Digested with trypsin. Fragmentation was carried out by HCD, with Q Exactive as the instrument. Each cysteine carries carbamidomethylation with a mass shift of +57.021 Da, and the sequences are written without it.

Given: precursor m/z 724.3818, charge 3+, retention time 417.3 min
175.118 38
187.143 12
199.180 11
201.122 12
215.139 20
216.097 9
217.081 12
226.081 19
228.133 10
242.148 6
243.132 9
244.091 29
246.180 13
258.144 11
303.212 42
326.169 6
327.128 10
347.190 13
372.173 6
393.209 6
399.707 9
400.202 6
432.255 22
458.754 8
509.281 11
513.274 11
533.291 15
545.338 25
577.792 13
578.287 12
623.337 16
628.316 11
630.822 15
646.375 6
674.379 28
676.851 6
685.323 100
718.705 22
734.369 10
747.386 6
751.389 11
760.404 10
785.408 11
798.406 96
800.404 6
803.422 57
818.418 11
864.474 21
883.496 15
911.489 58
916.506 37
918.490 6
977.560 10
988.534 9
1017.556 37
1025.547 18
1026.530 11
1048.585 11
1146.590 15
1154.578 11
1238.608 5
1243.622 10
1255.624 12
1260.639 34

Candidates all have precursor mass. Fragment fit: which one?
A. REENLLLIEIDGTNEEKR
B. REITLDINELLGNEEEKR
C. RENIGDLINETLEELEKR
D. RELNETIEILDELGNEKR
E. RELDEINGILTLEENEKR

It's C: RENIGDLINETLEELEKR. Matching b and y ions: 3 for A, 3 for B, 22 for C, 4 for D and 3 for E.

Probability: 0.99
Assignments:
685.32  b6
798.41  b7
911.49  b8
803.42  y6
303.21  y2
175.12  y1
916.51  y7
1017.56  y8
1260.64  y10
244.09  int EN
674.38  y5
545.34  y4
718.71  parent-NH3 3+
432.26  y3
215.14  int TL
226.08  int EN-H2O
883.50  a8
630.82  y10 2+
1146.59  y9
577.79  b10 2+
1255.62  b11
187.14  int TL-CO
785.41  y6-H2O
513.27  b4
1154.58  b10
628.32  b11 2+
258.14  int EK
509.28  y8 2+
1243.62  y10-NH3
228.13  int NI
399.71  b7 2+
216.10  int EN-CO
243.13  int LE
458.75  y7 2+
393.21  y6-H2O 2+
372.17  int LEE
1238.61  b11-NH3